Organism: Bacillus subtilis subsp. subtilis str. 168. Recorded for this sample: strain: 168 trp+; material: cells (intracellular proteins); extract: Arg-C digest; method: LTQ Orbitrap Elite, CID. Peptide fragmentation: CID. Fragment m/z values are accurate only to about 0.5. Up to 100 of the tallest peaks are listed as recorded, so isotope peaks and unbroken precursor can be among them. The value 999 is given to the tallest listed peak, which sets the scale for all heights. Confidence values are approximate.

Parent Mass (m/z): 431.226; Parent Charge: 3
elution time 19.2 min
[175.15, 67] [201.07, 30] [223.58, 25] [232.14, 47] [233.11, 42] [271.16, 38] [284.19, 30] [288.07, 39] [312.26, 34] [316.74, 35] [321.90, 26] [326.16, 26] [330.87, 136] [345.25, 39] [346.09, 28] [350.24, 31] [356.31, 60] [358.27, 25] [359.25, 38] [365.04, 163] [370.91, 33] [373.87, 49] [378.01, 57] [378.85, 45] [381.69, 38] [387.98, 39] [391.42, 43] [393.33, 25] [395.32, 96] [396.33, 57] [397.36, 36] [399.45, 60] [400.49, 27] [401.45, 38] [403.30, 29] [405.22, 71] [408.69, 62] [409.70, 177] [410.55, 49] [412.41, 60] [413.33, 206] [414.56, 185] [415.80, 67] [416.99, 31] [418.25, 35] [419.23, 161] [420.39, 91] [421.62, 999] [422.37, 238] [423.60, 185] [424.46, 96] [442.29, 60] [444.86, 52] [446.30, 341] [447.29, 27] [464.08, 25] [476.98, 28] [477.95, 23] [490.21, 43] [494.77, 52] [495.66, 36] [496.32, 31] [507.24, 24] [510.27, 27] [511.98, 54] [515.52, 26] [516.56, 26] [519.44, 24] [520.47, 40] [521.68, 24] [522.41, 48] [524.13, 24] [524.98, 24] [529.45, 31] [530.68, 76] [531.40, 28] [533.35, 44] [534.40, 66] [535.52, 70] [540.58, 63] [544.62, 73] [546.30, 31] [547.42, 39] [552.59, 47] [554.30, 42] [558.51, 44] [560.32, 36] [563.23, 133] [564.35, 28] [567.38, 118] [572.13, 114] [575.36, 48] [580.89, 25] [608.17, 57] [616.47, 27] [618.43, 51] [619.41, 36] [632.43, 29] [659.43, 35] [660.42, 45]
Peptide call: GTKIYPGEN(deam)VGR (0.98)
Backbone bonds with an ion: 5 of 11
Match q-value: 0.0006
Protein match: Large ribosomal subunit protein bL27 (rpmA, P05657)
Species: Bacillus subtilis
Stretches of unproven order: G1-T2, K3-Y5, G7-E8, N9-V10, G11-R12
Annotation: 232.14 [y2], 330.87 [b6^2], 365.04 [y7^2], 446.30 [y4], 447.29 [y4 13C], 563.23 [b5], 564.35 [b5 13C], 567.38 [y10^2], 660.42 [b6]